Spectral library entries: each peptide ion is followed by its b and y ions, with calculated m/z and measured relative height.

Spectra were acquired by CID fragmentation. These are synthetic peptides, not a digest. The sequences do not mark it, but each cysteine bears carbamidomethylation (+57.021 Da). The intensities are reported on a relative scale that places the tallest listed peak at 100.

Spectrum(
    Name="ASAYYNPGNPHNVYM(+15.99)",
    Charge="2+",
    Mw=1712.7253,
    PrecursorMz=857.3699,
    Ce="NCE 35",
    peakList=[
    (329.117, 8, "y2"),
    (393.177, 3, "b4"),
    (428.185, 2, "y3"),
    (522.732, 3, "y9++"),
    (542.228, 2, "y4"),
    (556.240, 9, "b5"),
    (579.753, 3, "y10++"),
    (643.781, 3, "b12++"),
    (661.285, 7, "y11++"),
    (670.283, 21, "b6"),
    (679.287, 6, "y5"),
    (693.315, 6, "b13++"),
    (742.817, 15, "y12++"),
    (767.336, 3, "b7"),
    (774.847, 14, "b14++"),
    (776.340, 59, "y6"),
    (778.335, 10, "y13++"),
    (824.357, 12, "b8"),
    (890.383, 7, "y7"),
    (938.400, 20, "b9"),
    (947.404, 7, "y8"),
    (1044.457, 100, "y9"),
    (1158.500, 40, "y10"),
    (1172.512, 2, "b11"),
    (1286.555, 1, "b12"),
    (1321.563, 10, "y11"),
    (1385.623, 17, "b13"),
    (1548.687, 6, "b14")
]
)

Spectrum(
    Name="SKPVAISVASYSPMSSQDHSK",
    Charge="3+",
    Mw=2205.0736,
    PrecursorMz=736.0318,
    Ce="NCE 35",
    peakList=[
    (216.134, 2, "b2"),
    (508.727, 4, "y9++"),
    (552.243, 2, "y10++"),
    (596.377, 2, "b6"),
    (614.289, 2, "y5"),
    (633.775, 1, "y11++"),
    (644.351, 2, "b13++"),
    (677.291, 3, "y12++"),
    (683.409, 2, "b7"),
    (701.321, 2, "y6"),
    (709.871, 2, "b14++"),
    (712.809, 3, "y13++"),
    (762.343, 2, "y14++"),
    (782.477, 1, "b8"),
    (788.353, 2, "y7"),
    (796.903, 2, "b16++"),
    (805.859, 6, "y15++"),
    (853.514, 2, "b9"),
    (862.401, 5, "y16++"),
    (897.920, 5, "y17++"),
    (919.394, 1, "y8"),
    (940.546, 2, "b10"),
    (947.454, 3, "y18++"),
    (986.975, 7, "b19++"),
    (995.981, 100, "y19++"),
    (1016.447, 8, "y9"),
    (1103.609, 4, "b11"),
    (1190.642, 2, "b12")
]
)

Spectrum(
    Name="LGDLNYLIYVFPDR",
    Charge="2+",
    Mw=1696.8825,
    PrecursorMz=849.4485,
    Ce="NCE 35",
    peakList=[
    (387.199, 24, "y3"),
    (399.224, 1, "b4"),
    (455.245, 1, "y7++"),
    (513.267, 3, "b5"),
    (534.267, 100, "y4"),
    (593.319, 2, "y9++"),
    (633.336, 26, "y5"),
    (650.340, 3, "y10++"),
    (676.330, 16, "b6"),
    (706.882, 7, "y11++"),
    (764.396, 7, "y12++"),
    (789.414, 24, "b7"),
    (792.906, 10, "y13++"),
    (796.399, 97, "y6"),
    (902.498, 42, "b8"),
    (909.483, 42, "y7"),
    (1022.567, 35, "y8"),
    (1065.562, 18, "b9"),
    (1164.630, 43, "b10"),
    (1185.630, 22, "y9"),
    (1299.673, 12, "y10"),
    (1311.698, 24, "b11"),
    (1408.751, 1, "b12"),
    (1412.757, 1, "y11"),
    (1523.778, 5, "b13")
]
)

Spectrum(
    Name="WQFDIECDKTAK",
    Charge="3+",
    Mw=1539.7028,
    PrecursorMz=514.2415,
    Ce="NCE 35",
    peakList=[
    (315.145, 15, "b2"),
    (361.679, 5, "y6++"),
    (426.200, 5, "y7++"),
    (482.742, 22, "y8++"),
    (540.255, 12, "y9++"),
    (577.241, 5, "b4"),
    (613.790, 100, "y10++"),
    (677.819, 24, "y11++"),
    (697.806, 5, "b11++"),
    (722.350, 2, "y6")
]
)

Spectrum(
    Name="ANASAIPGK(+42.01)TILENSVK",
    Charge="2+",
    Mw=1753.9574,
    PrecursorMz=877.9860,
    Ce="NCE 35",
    peakList=[
    (415.194, 2, "b5"),
    (447.256, 1, "y4"),
    (528.278, 11, "b6"),
    (576.299, 2, "y5"),
    (614.351, 3, "y11++"),
    (670.893, 3, "y12++"),
    (689.383, 2, "y6"),
    (749.927, 1, "y14++"),
    (785.446, 2, "y15++"),
    (802.467, 2, "y7"),
    (852.457, 3, "b9"),
    (903.515, 4, "y8"),
    (1066.589, 1, "b11"),
    (1130.642, 2, "y10"),
    (1179.673, 1, "b12"),
    (1227.694, 100, "y11"),
    (1340.778, 6, "y12"),
    (1411.816, 1, "y13"),
    (1608.859, 1, "b16")
]
)

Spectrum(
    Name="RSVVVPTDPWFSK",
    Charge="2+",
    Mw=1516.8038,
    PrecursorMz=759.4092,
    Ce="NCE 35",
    peakList=[
    (234.145, 1, "y2"),
    (381.213, 6, "y3"),
    (442.277, 2, "b4"),
    (541.346, 14, "b5"),
    (569.306, 1, "b10++"),
    (664.345, 79, "y5"),
    (739.446, 2, "b7"),
    (854.473, 100, "b8"),
    (951.526, 1, "b9"),
    (977.473, 10, "y8"),
    (1076.541, 1, "y9"),
    (1137.605, 5, "b10"),
    (1284.674, 4, "b11"),
    (1371.706, 2, "b12")
]
)

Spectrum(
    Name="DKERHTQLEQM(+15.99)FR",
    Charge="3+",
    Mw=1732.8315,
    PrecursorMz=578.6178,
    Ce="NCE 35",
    peakList=[
    (175.119, 3, "y1"),
    (244.129, 3, "b2"),
    (322.187, 8, "y2"),
    (333.670, 6, "b5++"),
    (373.172, 14, "b3"),
    (384.193, 6, "b6++"),
    (420.208, 3, "y6++"),
    (448.223, 44, "b7++"),
    (469.223, 8, "y3"),
    (504.765, 17, "b8++"),
    (529.273, 31, "b4"),
    (534.761, 100, "y8++"),
    (569.286, 8, "b9++"),
    (597.281, 28, "y4"),
    (603.290, 6, "y9++"),
    (633.315, 11, "b10++"),
    (666.332, 25, "b5"),
    (681.341, 39, "y10++"),
    (706.833, 6, "b11++"),
    (726.324, 42, "y5"),
    (745.862, 64, "y11++"),
    (767.379, 6, "b6"),
    (780.367, 6, "b12++"),
    (839.408, 42, "y6"),
    (895.438, 3, "b7"),
    (967.467, 6, "y7")
]
)

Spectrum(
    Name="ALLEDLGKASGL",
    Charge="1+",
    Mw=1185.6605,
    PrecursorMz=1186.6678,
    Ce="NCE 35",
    peakList=[
    (427.255, 1, "b4"),
    (475.287, 13, "y5"),
    (532.309, 22, "y6"),
    (542.282, 16, "b5"),
    (645.393, 22, "y7"),
    (655.366, 22, "b6"),
    (712.388, 25, "b7"),
    (760.420, 15, "y8"),
    (840.483, 23, "b8"),
    (889.463, 10, "y9"),
    (911.520, 100, "b9"),
    (998.552, 52, "b10"),
    (1002.547, 11, "y10"),
    (1055.573, 35, "b11"),
    (1115.631, 1, "y11")
]
)